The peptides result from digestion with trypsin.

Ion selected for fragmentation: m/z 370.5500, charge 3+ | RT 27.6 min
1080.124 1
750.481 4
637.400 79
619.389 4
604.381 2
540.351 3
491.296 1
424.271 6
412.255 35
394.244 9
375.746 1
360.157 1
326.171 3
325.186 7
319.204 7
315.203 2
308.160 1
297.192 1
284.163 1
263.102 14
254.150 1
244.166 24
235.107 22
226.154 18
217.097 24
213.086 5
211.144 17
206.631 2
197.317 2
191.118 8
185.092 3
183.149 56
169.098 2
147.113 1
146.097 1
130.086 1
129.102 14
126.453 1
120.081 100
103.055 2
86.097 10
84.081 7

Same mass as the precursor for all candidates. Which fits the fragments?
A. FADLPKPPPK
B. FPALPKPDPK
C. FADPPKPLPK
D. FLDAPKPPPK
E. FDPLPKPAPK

Pick E, FDPLPKPAPK. Matched fragment ions of the b and y series: 2 for A, 2 for B, 2 for C, 2 for D and 13 for E.

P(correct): 99%
Marked peaks:
84.081,imm(K-NH3)
86.097,imm(L/I)
120.081,imm(F)
129.102,y1-H2O
130.086,y1-NH3
147.113,y1
169.098,internal-PA
183.149,internal-PL-CO
185.092,internal-DP-CO
206.631,y4++
211.144,internal-PL
213.086,internal-DP
226.154,y2-H2O
235.107,a2
244.166,y2
263.102,b2
297.192,y3-H2O
315.203,y3
319.204,y6++
326.171,internal-DPL
360.157,b3
375.746,y7++
394.244,y4-H2O
412.255,y4
424.271,y8++
491.296,internal-PKPAP
540.351,y5
604.381,internal-PLPKPA
637.400,y6
750.481,y7